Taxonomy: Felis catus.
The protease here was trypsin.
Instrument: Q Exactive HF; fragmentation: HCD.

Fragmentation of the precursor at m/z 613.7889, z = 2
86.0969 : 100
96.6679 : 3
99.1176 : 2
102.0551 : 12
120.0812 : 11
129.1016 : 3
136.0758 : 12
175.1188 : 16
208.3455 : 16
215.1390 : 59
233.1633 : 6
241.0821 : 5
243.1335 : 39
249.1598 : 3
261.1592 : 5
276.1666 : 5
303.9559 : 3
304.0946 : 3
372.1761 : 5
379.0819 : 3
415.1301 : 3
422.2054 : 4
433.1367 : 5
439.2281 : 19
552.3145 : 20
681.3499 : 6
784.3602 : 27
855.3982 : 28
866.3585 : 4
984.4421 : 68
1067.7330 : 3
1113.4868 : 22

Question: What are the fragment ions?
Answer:
ion	m/z
immonium L/I	86.10
immonium E	102.06
immonium Y	136.08
y1	175.12
a2	215.14
b2	243.13
y2	276.17
internal EAC	304.09
b3	372.18
y3-NH3	422.21
internal EEAC	433.14
y3	439.23
y4	552.31
y5	681.35
y6	784.36
y7	855.40
y8	984.44
y9	1113.49

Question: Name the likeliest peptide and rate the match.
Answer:
#1 IEEACEIYTR 0.99

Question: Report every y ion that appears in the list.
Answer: y1, y2, y3, y4, y5, y6, y7, y8 and y9.

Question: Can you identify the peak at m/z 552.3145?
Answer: m/z 552.3145 is identified as y4, representing the last 4 residues (IYTR), charge 1+.